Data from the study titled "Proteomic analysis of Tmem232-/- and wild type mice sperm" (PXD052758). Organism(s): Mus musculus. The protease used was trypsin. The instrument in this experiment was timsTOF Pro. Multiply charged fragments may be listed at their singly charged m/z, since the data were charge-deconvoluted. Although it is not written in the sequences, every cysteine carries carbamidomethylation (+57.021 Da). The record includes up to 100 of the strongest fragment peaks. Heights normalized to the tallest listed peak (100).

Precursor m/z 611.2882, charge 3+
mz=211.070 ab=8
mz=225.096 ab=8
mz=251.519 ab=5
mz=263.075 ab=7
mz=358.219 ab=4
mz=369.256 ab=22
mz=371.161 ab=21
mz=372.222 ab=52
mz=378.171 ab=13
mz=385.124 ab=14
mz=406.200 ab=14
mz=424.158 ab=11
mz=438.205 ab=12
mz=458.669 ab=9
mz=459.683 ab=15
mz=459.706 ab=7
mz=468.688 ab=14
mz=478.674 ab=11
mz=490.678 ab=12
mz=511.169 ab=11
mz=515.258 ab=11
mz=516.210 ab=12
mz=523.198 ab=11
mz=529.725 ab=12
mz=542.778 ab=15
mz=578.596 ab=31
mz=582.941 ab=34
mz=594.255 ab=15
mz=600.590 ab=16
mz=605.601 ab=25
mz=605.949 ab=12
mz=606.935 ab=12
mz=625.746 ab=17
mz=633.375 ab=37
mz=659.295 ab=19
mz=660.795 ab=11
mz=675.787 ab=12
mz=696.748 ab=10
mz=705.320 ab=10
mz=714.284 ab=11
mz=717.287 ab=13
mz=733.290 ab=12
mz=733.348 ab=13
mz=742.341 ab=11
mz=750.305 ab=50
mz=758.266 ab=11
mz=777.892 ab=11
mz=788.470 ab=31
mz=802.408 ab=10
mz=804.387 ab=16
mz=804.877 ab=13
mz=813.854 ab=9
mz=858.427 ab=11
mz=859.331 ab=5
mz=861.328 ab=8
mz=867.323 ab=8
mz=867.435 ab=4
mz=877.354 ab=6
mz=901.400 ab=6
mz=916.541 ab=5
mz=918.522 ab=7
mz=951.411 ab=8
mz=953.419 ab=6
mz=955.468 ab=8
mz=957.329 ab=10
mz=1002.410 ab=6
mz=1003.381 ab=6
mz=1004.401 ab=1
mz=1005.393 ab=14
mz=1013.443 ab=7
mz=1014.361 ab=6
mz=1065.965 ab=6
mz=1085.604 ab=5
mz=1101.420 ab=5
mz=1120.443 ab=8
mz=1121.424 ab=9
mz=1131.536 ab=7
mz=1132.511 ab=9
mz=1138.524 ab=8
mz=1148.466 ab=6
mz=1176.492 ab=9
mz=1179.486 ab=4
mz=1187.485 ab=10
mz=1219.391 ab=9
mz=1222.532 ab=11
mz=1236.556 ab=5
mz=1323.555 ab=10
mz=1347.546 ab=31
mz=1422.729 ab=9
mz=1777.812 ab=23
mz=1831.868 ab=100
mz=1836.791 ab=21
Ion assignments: y4 = 372.222 | y8 = 788.470 | b12 = 1347.546 | precursor-NH3^3+ = 605.601 | y15^2+ = 804.387 | b3 = 385.124 | b8^2+ = 458.669 | b2 = 225.096 | y9 = 916.541 | b10 = 1101.420
Peptide call: SHCGCKDAQGVFIPAGK
Confidence: fairly confident, 90%
Elemental formula: C77H122N24O24S2 | Share of listed intensity explained: 16% | Bond coverage: 7 of 16 | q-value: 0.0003